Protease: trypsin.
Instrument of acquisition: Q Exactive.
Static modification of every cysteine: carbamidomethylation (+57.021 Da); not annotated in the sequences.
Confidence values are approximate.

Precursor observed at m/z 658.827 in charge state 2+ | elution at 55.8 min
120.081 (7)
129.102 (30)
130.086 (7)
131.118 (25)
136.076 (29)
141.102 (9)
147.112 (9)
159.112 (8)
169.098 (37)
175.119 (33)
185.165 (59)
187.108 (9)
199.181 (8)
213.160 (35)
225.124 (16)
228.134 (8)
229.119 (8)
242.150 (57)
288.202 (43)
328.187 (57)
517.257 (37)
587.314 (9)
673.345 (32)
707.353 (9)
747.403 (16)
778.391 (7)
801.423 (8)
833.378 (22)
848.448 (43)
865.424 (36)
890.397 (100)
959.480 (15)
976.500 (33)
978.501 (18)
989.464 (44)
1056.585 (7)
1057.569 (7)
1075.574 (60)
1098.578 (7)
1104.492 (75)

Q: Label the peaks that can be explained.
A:
175.119 → y1
517.257 → y5
673.345 → y7
833.378 → y8
890.397 → y9
989.464 → y10
1104.492 → y11
213.160 → b2
328.187 → b3
185.165 → a2
229.119 → internal LD

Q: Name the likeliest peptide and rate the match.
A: VLDVGCGVGGPMR
How sure: 99%